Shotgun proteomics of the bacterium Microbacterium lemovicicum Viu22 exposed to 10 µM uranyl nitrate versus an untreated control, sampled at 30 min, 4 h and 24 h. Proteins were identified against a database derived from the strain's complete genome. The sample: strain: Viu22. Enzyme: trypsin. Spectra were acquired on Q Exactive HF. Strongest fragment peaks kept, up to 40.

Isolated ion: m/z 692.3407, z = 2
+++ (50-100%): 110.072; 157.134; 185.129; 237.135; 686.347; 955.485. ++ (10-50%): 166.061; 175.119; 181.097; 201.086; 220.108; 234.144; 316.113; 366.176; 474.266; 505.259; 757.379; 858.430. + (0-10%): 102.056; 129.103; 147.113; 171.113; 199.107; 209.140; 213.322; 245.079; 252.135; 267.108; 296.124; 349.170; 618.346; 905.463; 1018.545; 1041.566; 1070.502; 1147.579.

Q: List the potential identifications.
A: IAEDPTAPDVAER
Chance of being right: 99%
Alternative assignments: none found

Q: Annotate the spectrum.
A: 175.119 y1+, 474.266 y4+, 686.347 y6+, 757.379 y7+, 858.430 y8+, 955.485 y9+, 1070.502 y10+, 185.129 b2+, 157.134 a2+, 171.113 int. VA, 181.097 int. PT-H2O, 199.107 int. PT, 201.086 int. AE, 245.079 int. ED, 316.113 int. AED, 102.056 imm(E)
Looks chimeric with: VHEIASELGVDSK (2+, m/z 692.36): 147.113 y1+, 234.144 y2+, 237.135 b2+, 349.170 y3+, 366.176 b3+, 505.259 y5+, 618.346 y6+, 905.463 y9+, 1018.545 y10+, 1147.579 y11+